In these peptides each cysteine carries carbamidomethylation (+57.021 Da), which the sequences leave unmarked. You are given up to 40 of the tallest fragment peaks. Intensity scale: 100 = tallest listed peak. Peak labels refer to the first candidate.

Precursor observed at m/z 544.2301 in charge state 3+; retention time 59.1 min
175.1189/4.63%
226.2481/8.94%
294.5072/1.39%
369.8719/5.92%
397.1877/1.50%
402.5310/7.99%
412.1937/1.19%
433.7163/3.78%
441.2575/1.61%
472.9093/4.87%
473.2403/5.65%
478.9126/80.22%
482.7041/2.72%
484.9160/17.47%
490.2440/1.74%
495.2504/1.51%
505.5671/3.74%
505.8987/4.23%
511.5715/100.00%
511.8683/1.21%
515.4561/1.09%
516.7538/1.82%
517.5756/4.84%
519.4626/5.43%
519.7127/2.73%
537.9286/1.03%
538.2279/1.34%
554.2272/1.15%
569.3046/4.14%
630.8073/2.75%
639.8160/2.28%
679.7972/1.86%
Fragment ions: 175.1189: y1 +R; 412.1937: y6^2+; 490.2440: y7^2+ +R; 402.5310: y9^3+ +PE; 482.7041: b7^2+; 569.3046: y5-H3PO4; 441.2575: y7-H3PO4^2+; 554.2272: b5-H3PO4; 433.7163: b7-H3PO4^2+; 679.7972: b11-H3PO4^2+; 511.5715: parent-H3PO4^3+; 538.2279: parent-H2O^3+
Best candidate: [Gln->pyro-Glu]-QFS[Phospho]PERRPS[Phospho]LDR
How sure: high
Modifications: cyclisation to pyroglutamate on the N-terminus, phosphorylation on S3 and phosphorylation on S9
Elemental formula: C63H101N21O26P2
Calculated mass: 1629.6702 Da
Error: -1.1 ppm
Intensity explained: 45%
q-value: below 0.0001
Order taken from the database: Q1-S3, P4-E5, P8-D11

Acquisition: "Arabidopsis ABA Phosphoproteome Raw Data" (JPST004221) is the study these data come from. The analysed material came from Arabidopsis thaliana. Conditions of this sample: strain: Col-0; genotype: wild type; material: root; treatment: abscisic acid (ABA); dose: 50 µM; time: 0 min; extract: phosphopeptide enrichment (HAMMOC). The proteins underwent trypsin digestion. Which instrument and fragmentation? Q Exactive and HCD.